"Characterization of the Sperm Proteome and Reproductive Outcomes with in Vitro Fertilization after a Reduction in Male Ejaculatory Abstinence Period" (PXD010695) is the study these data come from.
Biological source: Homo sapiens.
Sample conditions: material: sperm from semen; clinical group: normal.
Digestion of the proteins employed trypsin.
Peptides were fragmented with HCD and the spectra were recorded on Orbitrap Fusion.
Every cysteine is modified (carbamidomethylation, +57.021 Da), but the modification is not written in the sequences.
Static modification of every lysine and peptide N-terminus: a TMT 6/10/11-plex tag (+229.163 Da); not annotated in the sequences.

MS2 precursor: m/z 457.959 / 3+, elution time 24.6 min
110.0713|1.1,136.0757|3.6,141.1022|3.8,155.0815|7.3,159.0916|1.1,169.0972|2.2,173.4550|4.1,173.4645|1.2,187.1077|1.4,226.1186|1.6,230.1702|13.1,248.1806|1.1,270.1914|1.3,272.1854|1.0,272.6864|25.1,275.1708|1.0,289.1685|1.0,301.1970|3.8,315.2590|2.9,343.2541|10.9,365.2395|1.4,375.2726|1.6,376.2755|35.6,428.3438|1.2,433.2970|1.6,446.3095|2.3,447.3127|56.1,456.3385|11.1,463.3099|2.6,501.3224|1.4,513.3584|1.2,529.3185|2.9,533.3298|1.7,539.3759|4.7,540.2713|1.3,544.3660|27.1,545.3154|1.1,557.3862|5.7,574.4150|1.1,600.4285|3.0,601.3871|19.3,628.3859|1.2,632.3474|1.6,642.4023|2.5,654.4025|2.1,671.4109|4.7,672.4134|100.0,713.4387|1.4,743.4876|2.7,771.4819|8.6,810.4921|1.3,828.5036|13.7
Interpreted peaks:
141.1022	int. PA-CO
155.0815	int. GP
169.0972	int. PA
226.1186	int. GPA
230.1702	whole tag
272.6864	y3++
301.1970	y4++
315.2590	a1
343.2541	b1
376.2755	y1
428.3438	a2
447.3127	y2
456.3385	b2
539.3759	b3-H2O
544.3660	y3
557.3862	b3
601.3871	y4
654.4025	b4-H2O
672.4134	b4
743.4876	a5
771.4819	b5
810.4921	b6-H2O
828.5036	b6
Candidate peptides:
#1 LLTDVGPAK (0.99)
Modified residues: only the fixed ones
Elemental formula: C57[13C]8H112N12[15N]2O17
Calculated monoisotopic mass: 1370.8539 Da
Matched intensity: 87%
Bonds covered: 8 of 8
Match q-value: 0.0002
Protein: Cilia- and flagella-associated protein 52 (CFAP52, Q8N1V2)
Residues: 238-246
Protein's organism: Homo sapiens
Measured neutral mass: 1370.855 Da